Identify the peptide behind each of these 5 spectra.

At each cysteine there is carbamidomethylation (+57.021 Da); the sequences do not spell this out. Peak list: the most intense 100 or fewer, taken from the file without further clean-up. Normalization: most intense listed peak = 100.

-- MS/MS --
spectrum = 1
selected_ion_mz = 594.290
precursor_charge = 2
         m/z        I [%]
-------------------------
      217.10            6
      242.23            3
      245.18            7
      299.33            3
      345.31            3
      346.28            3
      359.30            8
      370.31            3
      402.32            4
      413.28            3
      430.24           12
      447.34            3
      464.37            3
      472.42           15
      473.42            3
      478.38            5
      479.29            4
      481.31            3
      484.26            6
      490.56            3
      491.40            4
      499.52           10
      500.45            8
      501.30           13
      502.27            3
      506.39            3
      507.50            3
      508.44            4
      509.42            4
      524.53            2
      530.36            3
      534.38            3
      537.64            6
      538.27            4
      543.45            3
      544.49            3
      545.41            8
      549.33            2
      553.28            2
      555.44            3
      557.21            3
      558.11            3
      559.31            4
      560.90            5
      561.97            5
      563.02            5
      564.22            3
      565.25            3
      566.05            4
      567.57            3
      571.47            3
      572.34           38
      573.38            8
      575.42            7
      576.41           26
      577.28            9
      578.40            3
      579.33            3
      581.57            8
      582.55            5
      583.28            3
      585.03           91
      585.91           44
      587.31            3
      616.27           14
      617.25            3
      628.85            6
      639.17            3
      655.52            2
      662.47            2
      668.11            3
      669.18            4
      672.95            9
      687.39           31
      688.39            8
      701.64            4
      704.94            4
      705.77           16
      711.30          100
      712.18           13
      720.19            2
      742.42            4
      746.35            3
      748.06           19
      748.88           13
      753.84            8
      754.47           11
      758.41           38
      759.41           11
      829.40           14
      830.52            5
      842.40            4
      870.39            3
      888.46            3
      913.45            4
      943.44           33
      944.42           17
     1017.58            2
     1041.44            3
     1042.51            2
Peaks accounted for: [(346.28, "y3 +AQK"), (572.34, "y5 +PE"), (687.39, "y6 +D"), (758.41, "y7 +A"), (829.40, "y8 +A"), (943.44, "y9 +N"), (472.42, "y9^2"), (245.18, "b2 +LM"), (359.30, "b3 +N"), (430.24, "b4 +A"), (501.30, "b5 +A"), (616.27, "b6 +D"), (842.40, "b8 +PE"), (913.45, "b9 +A"), (1041.44, "b10 +Q"), (413.28, "b4-NH3"), (484.26, "b5-NH3"), (217.10, "a2"), (402.32, "a4"), (585.03, "prec-H2O^2"), (502.27, "b5 isotope"), (573.38, "y5 isotope"), (617.25, "b6 isotope"), (688.39, "y6 isotope"), (759.41, "y7 isotope"), (830.52, "y8 isotope"), (944.42, "y9 isotope"), (1042.51, "b10 isotope")]
Rank 1: LMNAADPEAQK
Estimated probability: 99%
Not ruled out: none
Theoretical neutral mass: 1186.5652 Da
Cleavages seen: 8 of 10

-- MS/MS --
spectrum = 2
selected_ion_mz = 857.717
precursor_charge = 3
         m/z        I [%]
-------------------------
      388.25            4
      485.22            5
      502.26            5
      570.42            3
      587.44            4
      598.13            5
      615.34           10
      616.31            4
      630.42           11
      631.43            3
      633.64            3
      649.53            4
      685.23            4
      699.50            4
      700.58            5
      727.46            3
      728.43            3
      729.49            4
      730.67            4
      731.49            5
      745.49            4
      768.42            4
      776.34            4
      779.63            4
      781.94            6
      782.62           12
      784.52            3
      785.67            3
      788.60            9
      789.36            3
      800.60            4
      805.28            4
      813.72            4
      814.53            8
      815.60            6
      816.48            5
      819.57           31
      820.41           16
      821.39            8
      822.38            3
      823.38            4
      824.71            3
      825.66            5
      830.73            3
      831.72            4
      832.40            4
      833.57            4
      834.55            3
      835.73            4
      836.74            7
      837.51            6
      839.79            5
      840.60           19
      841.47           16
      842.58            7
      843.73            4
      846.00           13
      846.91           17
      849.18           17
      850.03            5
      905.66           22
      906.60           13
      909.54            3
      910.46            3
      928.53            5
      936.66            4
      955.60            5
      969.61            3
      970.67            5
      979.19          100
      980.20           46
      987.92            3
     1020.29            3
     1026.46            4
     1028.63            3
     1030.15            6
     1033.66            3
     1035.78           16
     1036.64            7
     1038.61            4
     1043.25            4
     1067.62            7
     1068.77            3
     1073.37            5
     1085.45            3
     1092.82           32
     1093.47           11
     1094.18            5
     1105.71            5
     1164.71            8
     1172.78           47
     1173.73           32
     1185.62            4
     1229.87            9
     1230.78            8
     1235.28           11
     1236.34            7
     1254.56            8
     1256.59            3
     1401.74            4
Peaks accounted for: [(819.57, "y8"), (788.60, "y15^2"), (905.66, "y17^2 +SF"), (979.19, "y18^2 +F"), (1035.78, "y19^2 +I"), (1092.82, "y20^2 +N"), (1172.78, "y21^2 +C"), (1229.87, "y22^2 +N"), (388.25, "b3 +INC"), (502.26, "b4 +N"), (615.34, "b5 +I"), (849.18, "b7 +FS"), (1093.47, "b9-H2O"), (616.31, "b5 isotope"), (820.41, "y8 isotope"), (850.03, "b7 isotope")]
Rank 1: INCNIFSFDYSGYGNSSGKPSEK
Estimated probability: 99%
Not ruled out: none
Theoretical neutral mass: 2570.1384 Da
Cleavages seen: 9 of 22

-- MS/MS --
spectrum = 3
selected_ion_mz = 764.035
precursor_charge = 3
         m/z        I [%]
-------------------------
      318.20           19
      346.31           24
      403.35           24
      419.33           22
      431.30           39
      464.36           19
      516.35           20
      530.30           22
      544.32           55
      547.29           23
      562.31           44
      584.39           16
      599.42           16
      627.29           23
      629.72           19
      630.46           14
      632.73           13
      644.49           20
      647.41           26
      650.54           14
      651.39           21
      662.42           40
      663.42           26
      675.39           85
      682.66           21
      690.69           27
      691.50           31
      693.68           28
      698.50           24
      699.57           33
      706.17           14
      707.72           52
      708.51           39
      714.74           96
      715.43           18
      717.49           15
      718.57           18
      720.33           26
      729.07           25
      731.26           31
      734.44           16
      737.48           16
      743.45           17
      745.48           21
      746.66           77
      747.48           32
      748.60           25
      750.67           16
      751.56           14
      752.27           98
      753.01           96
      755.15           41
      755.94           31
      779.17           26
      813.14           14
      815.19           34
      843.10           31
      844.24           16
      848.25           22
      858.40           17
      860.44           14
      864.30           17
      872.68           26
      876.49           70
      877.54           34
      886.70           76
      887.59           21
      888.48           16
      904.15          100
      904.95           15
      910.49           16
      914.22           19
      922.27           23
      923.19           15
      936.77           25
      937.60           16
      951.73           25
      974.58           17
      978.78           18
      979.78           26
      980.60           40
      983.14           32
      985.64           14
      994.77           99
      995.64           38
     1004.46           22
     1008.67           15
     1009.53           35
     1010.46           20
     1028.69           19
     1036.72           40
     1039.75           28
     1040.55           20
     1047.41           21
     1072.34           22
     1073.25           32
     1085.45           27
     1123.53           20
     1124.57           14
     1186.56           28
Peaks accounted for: [(419.33, "y4"), (547.29, "y5 +Q"), (662.42, "y6 +D"), (876.49, "y8 +LT"), (1004.46, "y9 +Q"), (584.39, "y10^2 +Y"), (1036.72, "y18^2"), (910.49, "b8"), (1009.53, "b9 +V"), (1123.53, "b10 +N"), (562.31, "b10^2"), (707.72, "b12^2 +YQ"), (815.19, "b14^2 +LT"), (872.68, "b15^2 +D"), (936.77, "b16^2 +Q"), (1008.67, "b18^2 +SG"), (858.40, "y15^2 or y8-H2O"), (877.54, "y8 isotope"), (1010.46, "b9 isotope"), (1124.57, "b10 isotope")]
Rank 1: AFLDKDGYVNYQLTDQSGQK
Estimated probability: 99%
Not ruled out: none
Theoretical neutral mass: 2289.0913 Da
Cleavages seen: 10 of 19

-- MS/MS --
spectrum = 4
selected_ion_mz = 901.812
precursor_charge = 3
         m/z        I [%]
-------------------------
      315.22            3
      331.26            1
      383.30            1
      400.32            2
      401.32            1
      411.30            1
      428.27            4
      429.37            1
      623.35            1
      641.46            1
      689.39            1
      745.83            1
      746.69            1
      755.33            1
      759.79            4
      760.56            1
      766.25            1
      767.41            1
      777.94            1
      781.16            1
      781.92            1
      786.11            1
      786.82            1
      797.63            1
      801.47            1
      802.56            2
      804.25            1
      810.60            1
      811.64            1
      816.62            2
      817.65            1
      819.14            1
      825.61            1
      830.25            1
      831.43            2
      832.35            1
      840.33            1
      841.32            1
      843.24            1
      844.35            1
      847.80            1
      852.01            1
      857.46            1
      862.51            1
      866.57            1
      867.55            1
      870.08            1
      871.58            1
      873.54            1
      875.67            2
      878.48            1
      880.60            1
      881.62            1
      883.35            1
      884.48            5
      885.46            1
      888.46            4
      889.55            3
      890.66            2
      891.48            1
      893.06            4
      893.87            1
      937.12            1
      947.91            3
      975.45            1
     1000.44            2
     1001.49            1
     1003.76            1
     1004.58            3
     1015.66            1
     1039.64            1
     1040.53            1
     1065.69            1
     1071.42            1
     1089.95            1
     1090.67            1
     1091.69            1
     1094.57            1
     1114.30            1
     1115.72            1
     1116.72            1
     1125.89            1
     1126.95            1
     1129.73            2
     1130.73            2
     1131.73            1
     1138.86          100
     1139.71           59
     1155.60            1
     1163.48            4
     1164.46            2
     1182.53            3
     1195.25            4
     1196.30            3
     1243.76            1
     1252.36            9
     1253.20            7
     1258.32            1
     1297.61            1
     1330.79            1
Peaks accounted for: [(888.46, "y9"), (816.62, "y16^2"), (947.91, "y18^2 +VY"), (1138.86, "y22^2"), (1195.25, "y23^2 +I"), (1252.36, "y24^2 +N"), (315.22, "b3 +SLN"), (428.27, "b4 +I"), (1129.73, "b11"), (400.32, "a4"), (429.37, "b4 isotope")]
Rank 1: SLNIPTAIVYGENDKSIGPASTTNLK
Estimated probability: 90%
Not ruled out: none
Theoretical neutral mass: 2702.4127 Da
Cleavages seen: 7 of 25

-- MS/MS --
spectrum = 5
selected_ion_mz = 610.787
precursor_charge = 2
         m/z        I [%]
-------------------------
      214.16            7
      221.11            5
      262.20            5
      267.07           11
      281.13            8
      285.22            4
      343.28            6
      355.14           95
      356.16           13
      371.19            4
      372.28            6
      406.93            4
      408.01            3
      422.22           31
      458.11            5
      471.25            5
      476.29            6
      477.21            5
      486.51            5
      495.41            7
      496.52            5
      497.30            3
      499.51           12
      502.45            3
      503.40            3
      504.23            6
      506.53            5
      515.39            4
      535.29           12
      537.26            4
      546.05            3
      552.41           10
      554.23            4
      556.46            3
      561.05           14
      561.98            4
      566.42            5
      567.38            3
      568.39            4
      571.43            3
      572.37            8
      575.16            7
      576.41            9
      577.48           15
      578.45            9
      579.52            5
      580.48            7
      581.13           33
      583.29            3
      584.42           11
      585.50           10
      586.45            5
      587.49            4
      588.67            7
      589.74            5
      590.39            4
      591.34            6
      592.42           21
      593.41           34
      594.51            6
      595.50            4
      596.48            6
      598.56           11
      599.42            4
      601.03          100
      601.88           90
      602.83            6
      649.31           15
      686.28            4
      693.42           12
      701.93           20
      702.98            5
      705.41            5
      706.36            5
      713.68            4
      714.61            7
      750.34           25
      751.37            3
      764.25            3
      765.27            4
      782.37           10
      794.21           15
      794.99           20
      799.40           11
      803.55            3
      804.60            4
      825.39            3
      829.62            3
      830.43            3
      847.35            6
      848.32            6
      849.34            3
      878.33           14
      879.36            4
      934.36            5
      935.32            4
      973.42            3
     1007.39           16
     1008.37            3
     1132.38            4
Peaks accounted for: [(262.20, "y2 +SR"), (422.22, "y3 +C"), (535.29, "y4 +I"), (649.31, "y5 +N"), (750.34, "y6 +T"), (878.33, "y7 +Q"), (1007.39, "y8 +E"), (214.16, "b2 +VN"), (343.28, "b3 +E"), (471.25, "b4 +Q"), (572.37, "b5 +T"), (686.28, "b6 +N"), (799.40, "b7 +I"), (552.41, "y9-H2O^2"), (554.23, "b5-H2O"), (782.37, "b7-NH3"), (751.37, "y6 isotope"), (879.36, "y7 isotope"), (1008.37, "y8 isotope")]
Rank 1: VNEQTNICSR
Estimated probability: 99%
Not ruled out: none
Theoretical neutral mass: 1219.5615 Da
Cleavages seen: 7 of 9
Protein: Integrin beta (A0A8W8MG02)

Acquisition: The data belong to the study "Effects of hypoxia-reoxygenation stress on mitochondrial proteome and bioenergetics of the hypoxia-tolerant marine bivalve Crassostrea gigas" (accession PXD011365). Sample from Magallana gigas. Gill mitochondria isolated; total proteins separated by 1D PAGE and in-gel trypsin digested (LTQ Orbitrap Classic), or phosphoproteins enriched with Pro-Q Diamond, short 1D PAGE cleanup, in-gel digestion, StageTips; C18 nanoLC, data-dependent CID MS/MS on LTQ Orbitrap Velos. The proteins underwent trypsin digestion. Fragment m/z values are accurate only to about 0.5.